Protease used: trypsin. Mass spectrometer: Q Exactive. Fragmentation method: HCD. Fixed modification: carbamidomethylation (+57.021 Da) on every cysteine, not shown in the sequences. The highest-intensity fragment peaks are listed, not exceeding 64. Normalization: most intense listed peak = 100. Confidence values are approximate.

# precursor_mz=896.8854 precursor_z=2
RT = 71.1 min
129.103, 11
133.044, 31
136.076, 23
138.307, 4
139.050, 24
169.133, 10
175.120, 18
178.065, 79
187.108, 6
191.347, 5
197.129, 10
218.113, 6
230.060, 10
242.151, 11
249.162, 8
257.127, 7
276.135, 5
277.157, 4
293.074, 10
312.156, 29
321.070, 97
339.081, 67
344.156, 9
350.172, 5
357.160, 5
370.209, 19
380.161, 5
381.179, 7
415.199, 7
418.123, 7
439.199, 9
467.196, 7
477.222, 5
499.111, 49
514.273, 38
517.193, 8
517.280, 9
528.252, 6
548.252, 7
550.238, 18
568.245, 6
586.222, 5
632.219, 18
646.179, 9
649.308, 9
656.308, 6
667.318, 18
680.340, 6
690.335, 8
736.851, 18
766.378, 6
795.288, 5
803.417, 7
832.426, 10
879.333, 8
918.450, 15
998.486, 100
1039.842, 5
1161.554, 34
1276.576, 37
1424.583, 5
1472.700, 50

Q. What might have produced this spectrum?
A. CCPVDYPNCLPNQR 99%

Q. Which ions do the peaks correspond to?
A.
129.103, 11 ?
133.044, 31 a1
136.076, 23 imm. Y
138.307, 4 ?
139.050, 24 ?
169.133, 10 int(PV-CO)
175.120, 18 y1
178.065, 79 ?
187.108, 6 ?
191.347, 5 ?
197.129, 10 int(PV)
218.113, 6 ?
230.060, 10 ?
242.151, 11 ?
249.162, 8 ?
257.127, 7 ?
276.135, 5 ?
277.157, 4 ?
293.074, 10 a2
312.156, 29 int(PVD)
321.070, 97 b2
339.081, 67 ?
344.156, 9 ?
350.172, 5 ?
357.160, 5 int(CPV)
370.209, 19 ?
380.161, 5 ?
381.179, 7 ?
415.199, 7 ?
418.123, 7 b3
439.199, 9 ?
467.196, 7 ?
477.222, 5 ?
499.111, 49 ?
514.273, 38 y4
517.193, 8 b4
517.280, 9 ?
528.252, 6 ?
548.252, 7 ?
550.238, 18 ?
568.245, 6 ?
586.222, 5 ?
632.219, 18 b5
646.179, 9 ?
649.308, 9 ?
656.308, 6 ?
667.318, 18 ?
680.340, 6 ?
690.335, 8 ?
736.851, 18 y12++
766.378, 6 ?
795.288, 5 b6
803.417, 7 ?
832.426, 10 ?
879.333, 8 ?
918.450, 15 ?
998.486, 100 y8
1039.842, 5 ?
1161.554, 34 y9
1276.576, 37 y10
1424.583, 5 ?
1472.700, 50 y12

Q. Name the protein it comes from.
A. Uncharacterized protein (NEMVEDRAFT_v1g243369, A7S7F4), residues 299 to 312.

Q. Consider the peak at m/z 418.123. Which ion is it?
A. The ion at m/z 418.123 is b3, corresponding to the first 3 residues (CCP), charge 1+.

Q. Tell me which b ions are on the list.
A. b2, b3, b4, b5 and b6.

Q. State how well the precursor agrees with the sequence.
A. m/z (calc) = 896.8818; error = +4.0 ppm.